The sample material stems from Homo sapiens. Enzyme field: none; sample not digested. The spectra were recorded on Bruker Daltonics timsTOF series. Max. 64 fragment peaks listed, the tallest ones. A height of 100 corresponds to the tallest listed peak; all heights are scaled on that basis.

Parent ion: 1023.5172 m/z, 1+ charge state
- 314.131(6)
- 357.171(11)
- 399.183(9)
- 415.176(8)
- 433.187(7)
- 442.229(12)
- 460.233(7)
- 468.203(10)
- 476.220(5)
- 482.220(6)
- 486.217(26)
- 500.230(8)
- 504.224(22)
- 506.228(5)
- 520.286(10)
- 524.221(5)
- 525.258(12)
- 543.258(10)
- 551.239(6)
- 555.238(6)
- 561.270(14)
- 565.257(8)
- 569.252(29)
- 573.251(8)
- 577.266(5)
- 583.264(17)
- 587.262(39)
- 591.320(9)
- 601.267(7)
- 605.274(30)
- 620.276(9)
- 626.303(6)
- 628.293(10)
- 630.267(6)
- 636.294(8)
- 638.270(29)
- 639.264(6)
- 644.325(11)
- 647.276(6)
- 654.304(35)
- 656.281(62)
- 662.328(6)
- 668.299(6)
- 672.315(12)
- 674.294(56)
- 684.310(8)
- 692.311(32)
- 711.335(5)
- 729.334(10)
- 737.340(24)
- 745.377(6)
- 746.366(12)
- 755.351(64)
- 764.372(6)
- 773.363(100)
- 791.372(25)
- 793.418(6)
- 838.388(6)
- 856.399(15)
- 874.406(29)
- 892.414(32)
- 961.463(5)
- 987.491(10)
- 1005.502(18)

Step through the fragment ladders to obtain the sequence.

With a charge of 1+, the precursor at m/z 1023.5172 amounts to 1022.510 Da as a neutral molecule.

y ladder as read from the C-terminus, with water plus a proton (19.018) as the base:
y? 520.286: +501.268 = an unresolved gap
y? 591.320: +71.034 = A
y? 793.418: +202.098 = perhaps T + T
Taking the last y ion from MH+ leaves 230.10 = perhaps E + T, or M + V (order unknown)

Reading from the N-terminal end, the b series starts at a proton (1.007):
b? 433.187: +432.180 = an unresolved gap
b? 504.224: +71.037 = A
b? 605.274: +101.050 = T
b? 692.311: +87.037 = S
b? 791.372: +99.061 = V
b? 892.414: +101.042 = T
Difference between MH+ less water and the last b ion: 113.09 = L/I

These steps get as far as <gap 230.10><gap 202.098>ATSVTL, leaving the gaps open. I and L are not distinguished.

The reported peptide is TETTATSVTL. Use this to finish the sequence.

- TE: calculated 230.090, observed 230.10
- TT: calculated 202.095, observed 202.098
Peptide mass: 1022.513 Da (calculated).

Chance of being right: 99%
Explained peaks: 433.187 b4, 486.217 b5-H2O, 504.224 b5, 520.286 y5, 587.262 b6-H2O, 591.320 y6, 605.274 b6, 674.294 b7-H2O, 692.311 b7, 773.363 b8-H2O, 791.372 b8, 793.418 y8, 874.406 b9-H2O, 892.414 b9, 1005.502 precursor-H2O